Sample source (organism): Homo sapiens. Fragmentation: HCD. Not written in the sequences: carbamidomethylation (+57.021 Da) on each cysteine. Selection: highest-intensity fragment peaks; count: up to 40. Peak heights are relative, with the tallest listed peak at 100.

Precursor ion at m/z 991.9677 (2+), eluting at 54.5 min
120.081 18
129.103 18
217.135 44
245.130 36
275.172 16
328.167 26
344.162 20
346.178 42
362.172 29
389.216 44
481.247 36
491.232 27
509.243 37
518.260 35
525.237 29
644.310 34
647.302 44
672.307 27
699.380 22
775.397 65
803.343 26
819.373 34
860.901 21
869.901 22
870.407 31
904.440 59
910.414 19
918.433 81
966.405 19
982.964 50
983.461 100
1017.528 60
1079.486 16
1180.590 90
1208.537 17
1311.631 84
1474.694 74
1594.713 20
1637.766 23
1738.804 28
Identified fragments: {"275.172": "y2 +QK", "389.216": "y3 +N", "518.260": "y4 +E", "647.302": "y5 +E", "775.397": "y6 +K", "904.440": "y7 +E", "1017.528": "y8 +L", "1180.590": "y9 +Y", "1311.631": "y10 +M", "1474.694": "y11 +Y", "1637.766": "y12 +Y", "1738.804": "y13 +T", "869.901": "y13(2+)", "918.433": "y14(2+) +P", "245.130": "b2 +FP", "346.178": "b3 +T", "509.243": "b4 +Y", "672.307": "b5 +Y", "803.343": "b6 +M", "966.405": "b7 +Y", "1079.486": "b8 +L", "1208.537": "b9 +E", "1594.713": "b12 +KEE", "129.103": "y1-H2O", "860.901": "y13-H2O(2+)", "328.167": "b3-H2O", "491.232": "b4-H2O", "217.135": "a2", "481.247": "a4", "644.310": "a5", "982.964": "p-H2O(2+)", "983.461": "p-NH3(2+)", "344.162": "internal PTY-H2O", "362.172": "internal PTY", "525.237": "internal PTYY", "120.081": "imm(F)", "870.407": "y13(2+) M+1"}
Peptide matches:
  FPTYYMYLEKEENQK, secure, 99%
Chemical formula: C92H131N19O28S; Precursor error: +3.9 ppm; Matched intensity: 95%; From protein: Tubby-related protein 3 (TULP3, O75386); Location: 218-232; Protein's organism: Homo sapiens